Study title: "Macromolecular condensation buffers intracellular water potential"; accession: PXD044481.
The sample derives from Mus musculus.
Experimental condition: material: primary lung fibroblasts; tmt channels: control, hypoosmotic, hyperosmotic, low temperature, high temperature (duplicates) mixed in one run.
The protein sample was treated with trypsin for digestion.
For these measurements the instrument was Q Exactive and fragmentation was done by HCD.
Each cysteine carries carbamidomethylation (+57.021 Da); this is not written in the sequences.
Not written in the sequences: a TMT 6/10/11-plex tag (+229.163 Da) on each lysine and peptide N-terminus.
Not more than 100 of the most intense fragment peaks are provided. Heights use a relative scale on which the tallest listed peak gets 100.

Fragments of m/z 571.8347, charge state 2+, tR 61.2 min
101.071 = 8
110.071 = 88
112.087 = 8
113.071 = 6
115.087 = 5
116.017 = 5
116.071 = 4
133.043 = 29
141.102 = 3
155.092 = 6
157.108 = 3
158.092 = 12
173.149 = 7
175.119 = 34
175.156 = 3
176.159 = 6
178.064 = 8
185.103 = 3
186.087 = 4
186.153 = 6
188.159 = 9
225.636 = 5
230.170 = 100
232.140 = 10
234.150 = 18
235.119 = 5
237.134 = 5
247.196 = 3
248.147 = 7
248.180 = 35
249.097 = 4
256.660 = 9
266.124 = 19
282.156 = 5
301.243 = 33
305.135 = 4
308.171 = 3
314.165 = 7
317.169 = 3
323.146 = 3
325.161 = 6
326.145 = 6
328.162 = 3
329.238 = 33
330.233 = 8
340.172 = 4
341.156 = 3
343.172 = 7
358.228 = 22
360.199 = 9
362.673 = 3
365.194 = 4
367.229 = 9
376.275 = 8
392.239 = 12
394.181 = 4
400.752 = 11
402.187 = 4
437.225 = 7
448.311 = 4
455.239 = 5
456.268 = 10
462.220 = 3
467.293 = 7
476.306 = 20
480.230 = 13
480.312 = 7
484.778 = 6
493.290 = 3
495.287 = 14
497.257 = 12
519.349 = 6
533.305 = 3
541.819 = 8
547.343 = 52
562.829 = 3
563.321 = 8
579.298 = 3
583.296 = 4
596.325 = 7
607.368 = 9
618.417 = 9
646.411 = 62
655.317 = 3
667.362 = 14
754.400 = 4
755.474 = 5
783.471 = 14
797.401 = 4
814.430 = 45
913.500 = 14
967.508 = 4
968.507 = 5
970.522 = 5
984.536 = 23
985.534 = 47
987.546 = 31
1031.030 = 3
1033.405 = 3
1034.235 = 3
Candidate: VFAVHQGR
Reliability: near certain
Mods: only the fixed ones; Monoisotopic mass: 1141.6559 Da; Backbone bonds with an ion: 7 of 7; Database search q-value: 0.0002; Source protein: Fibronectin (Fn1, P11276); Residues: 976-983; Protein's organism: Mus musculus
Labelled peaks: 101.071 Imm-Q | 110.071 Imm-H | 112.087 Imm-R-NH3 | 157.108 y1-H2O | 158.092 y1-NH3 | 175.119 y1 | 186.087 internal-QG | 230.170 cleaved tag | 232.140 y2 | 237.134 internal-VH | 266.124 internal-HQ | 301.243 a1 | 308.171 internal-AVH | 323.146 internal-HQG | 329.238 b1 | 343.172 y3-NH3 | 360.199 y3 | 365.194 internal-VHQ | 392.239 b5 2+ | 448.311 a2 | 455.239 internal-FAVH | 456.268 b6 2+ | 476.306 b2 | 480.230 y4-NH3 | 484.778 b7 2+ | 497.257 y4 | 519.349 a3 | 547.343 b3 | 562.829 prec-H2O 2+ | 563.321 prec-NH3 2+ | 579.298 y5-NH3 | 596.325 y5 | 618.417 a4 | 646.411 b4 | 667.362 y6 | 755.474 a5 | 783.471 b5 | 797.401 y7-NH3 | 814.430 y7